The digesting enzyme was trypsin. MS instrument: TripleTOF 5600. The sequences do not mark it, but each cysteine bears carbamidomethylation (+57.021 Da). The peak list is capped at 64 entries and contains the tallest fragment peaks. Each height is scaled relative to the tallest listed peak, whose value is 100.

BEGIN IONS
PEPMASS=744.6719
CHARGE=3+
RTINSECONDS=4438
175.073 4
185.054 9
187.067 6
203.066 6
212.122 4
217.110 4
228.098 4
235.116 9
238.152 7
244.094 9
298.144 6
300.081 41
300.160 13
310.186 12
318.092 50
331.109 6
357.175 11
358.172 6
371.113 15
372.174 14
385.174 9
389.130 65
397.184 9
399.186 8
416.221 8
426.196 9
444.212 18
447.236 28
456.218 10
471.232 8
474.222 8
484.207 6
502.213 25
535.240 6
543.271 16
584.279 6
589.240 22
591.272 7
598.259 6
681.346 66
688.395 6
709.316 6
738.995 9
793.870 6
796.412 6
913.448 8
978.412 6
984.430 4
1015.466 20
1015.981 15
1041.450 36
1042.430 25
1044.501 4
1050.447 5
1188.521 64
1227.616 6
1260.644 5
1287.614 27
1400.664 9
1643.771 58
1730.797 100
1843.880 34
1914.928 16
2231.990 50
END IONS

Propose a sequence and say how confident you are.
* DSDALSGGELVFGGMDPHHYK | 99%

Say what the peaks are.
1730.797	y16
681.346	y5
389.130	b4
1188.521	y10
1643.771	y15
318.092	b3
2231.990	precursor
300.081	b3-H2O
1041.450	y9
1843.880	y17
447.236	y3
1287.614	y11
502.213	b5
589.240	b6
1015.466	y19++
1914.928	y18
371.113	b4-H2O
372.174	internal-PHH
357.175	internal-GGEL
244.094	internal-GGE
185.054	b2-H2O
1400.664	y12
738.995	precursor-NH3+++
474.222	a5
913.448	y17-H2O++
203.066	b2
484.207	b5-H2O
535.240	internal-PHHY
793.870	y14++
175.073	a2
984.430	y8
1044.501	b11

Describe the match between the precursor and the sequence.
The error is -0.7 ppm relative to the theoretical m/z of 744.6724.

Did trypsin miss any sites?
No missed sites.

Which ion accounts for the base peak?
m/z 1730.797 = y16; the last 16 residues (SGGELVFGGMDPHHYK), charge 1+.